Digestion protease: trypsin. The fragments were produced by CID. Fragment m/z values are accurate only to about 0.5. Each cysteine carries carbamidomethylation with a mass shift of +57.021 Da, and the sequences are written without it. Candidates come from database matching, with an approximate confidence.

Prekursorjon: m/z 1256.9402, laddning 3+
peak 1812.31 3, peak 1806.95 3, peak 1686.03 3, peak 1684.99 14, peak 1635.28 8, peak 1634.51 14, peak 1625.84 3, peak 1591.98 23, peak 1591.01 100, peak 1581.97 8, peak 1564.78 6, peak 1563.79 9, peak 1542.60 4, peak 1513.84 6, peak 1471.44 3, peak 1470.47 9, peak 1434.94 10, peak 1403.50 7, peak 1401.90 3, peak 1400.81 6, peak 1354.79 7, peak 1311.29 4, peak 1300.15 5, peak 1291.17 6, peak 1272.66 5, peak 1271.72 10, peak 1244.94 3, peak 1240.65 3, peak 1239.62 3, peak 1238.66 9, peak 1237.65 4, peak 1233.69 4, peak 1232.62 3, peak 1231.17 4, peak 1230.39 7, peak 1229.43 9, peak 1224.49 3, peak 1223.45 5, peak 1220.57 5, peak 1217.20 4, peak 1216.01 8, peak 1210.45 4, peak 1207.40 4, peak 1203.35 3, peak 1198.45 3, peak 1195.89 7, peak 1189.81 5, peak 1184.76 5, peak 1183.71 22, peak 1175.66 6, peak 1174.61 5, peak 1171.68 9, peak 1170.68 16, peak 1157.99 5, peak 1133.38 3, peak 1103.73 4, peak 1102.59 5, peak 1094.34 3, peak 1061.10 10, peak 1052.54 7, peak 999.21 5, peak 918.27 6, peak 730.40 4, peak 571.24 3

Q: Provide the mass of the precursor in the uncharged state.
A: Computed: 3767.799 Da. Method: (m/z − 1.00728) × 3.

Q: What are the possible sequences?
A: IASETSPGSACSVGVYVHCGSVYETPETLGATQLLK
Probability: 99%

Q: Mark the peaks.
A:
571.24  b6-18
730.40  y7
1052.54  y19^2
1061.10  y30^3
1170.68  y11
1171.68  y11 iso1
1183.71  y21^2
1229.43  b13-18
1230.39  b13-18 iso1
1271.72  y12
1272.66  y12 iso1
1300.15  b25^2
1311.29  y24^2
1354.79  y25^2
1400.81  y13
1401.90  y13 iso1
1434.94  y26^2
1470.47  y27^2
1513.84  y28^2
1563.79  y14
1564.78  y14 iso1
1591.01  y30^2
1634.51  y31^2
1684.99  y32^2
1806.95  y17

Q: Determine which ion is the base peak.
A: m/z 1591.01, ion y30^2, the last 30 residues (PGSACSVGVYVHCGSVYETPETLGATQLLK), charge 2+.